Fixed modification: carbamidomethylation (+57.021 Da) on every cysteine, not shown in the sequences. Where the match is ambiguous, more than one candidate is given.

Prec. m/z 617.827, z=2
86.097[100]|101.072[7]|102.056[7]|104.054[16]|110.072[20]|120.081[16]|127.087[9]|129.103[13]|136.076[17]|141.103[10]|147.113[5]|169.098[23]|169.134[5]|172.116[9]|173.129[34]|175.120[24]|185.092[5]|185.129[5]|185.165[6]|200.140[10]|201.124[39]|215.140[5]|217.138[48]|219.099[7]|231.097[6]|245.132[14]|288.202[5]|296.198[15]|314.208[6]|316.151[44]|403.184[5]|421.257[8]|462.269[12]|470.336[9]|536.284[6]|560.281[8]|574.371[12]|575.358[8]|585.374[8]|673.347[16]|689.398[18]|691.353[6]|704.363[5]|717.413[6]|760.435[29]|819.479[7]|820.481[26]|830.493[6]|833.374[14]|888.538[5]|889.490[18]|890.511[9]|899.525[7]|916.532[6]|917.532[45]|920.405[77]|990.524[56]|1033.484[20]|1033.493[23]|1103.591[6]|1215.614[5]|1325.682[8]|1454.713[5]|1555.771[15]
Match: MLTEANLSSLR, very high, 99%
Monoisotopic mass: 1233.6387 Da
Matched intensity: 32%
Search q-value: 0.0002
Measured neutral mass: 1233.639 Da
Residues the ladder does not order: M1-L2, T3-E4
Matched peaks:
86.097	immonium L/I
102.056	immonium E
104.054	immonium M
175.120	y_1
217.138	a_2
245.132	b_2
288.202	y_2
462.269	y_4
575.358	y_5
689.398	y_6
760.435	y_7
990.524	y_9

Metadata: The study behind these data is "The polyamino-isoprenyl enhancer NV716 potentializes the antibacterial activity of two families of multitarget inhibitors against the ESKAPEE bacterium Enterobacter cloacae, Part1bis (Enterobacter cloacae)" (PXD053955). The biological material was derived from Enterobacter cloacae. The study tests whether the membrane-permeabilizing enhancer NV716 lets oxadiazolone (OX) and cyclipostin/cyclophostin (CyC) inhibitors act on Enterobacter cloacae. It identifies their protein targets by click-chemistry activity-based protein profiling. Cultures were treated with alkyne probes iBPyneOX or CyC32yne plus NV716, or DMSO plus NV716 as the control. Biotin-clicked proteins were enriched on streptavidin and compared by label-free quantification. Digestion of the proteins employed trypsin. Spectrometer: Q Exactive Plus. The software merged each recognised isotope cluster into one peak at charge 1.